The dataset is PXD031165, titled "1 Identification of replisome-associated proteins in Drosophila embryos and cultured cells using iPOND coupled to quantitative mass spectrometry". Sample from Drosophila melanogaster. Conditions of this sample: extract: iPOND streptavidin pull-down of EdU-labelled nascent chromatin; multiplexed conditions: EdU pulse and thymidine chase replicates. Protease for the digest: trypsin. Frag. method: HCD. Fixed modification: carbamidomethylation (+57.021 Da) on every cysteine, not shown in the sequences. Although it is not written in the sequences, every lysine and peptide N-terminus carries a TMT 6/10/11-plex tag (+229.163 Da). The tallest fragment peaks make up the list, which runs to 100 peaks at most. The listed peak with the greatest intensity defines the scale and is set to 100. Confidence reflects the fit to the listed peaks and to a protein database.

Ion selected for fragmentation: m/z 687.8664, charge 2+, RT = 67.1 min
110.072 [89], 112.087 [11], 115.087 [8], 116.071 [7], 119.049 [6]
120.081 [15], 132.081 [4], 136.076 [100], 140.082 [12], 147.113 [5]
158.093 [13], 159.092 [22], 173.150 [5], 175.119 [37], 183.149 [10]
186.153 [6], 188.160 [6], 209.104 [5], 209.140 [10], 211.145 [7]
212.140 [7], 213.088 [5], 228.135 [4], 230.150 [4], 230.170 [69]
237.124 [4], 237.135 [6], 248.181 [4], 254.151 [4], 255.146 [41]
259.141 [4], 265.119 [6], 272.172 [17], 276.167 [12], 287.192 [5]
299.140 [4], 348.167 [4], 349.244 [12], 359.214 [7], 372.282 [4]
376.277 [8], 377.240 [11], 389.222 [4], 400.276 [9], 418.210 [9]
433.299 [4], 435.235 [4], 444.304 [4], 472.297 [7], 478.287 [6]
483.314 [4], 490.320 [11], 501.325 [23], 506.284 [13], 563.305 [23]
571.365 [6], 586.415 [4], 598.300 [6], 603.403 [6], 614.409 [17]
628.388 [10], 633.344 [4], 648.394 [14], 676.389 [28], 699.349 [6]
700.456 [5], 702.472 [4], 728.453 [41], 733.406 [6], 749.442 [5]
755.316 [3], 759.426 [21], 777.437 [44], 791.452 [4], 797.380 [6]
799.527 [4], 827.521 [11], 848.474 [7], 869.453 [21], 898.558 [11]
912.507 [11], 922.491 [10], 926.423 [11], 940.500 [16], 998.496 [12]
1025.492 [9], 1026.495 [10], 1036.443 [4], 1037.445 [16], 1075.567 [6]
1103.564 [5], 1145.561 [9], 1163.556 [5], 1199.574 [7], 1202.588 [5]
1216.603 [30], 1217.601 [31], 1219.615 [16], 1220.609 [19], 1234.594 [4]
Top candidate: FEGITYYPR - very high, 99%
PTMs: only the fixed ones | Chemical formula: C63[13C]4H96N13[15N]O17 | Calculated mass: 1373.7182 Da | Error: +0.0 ppm | Matched intensity: 46% | Bonds covered: 8 of 8 | Species: Drosophila melanogaster | Precursor neutral mass: 1373.718 Da | Order not fixed by the main ion series: none
Ion assignments: 175.119 y1; 272.172 y2; 435.235 y3; 598.300 y4; 699.349 y5; 869.453 y7; 998.496 y8; 377.240 b1; 506.284 b2; 563.305 b3; 676.389 b4; 777.437 b5; 940.500 b6; 1103.564 b7; 158.093 y1-17; 255.146 y2-17; 418.210 y3-17; 759.426 b5-18; 922.491 b6-18; 349.244 a1; 478.287 a2; 648.394 a4; 749.442 a5; 912.507 a6; 1075.567 a7; 112.087 imm(R-17); 120.081 imm(F); 136.076 imm(Y); 230.170 tag ion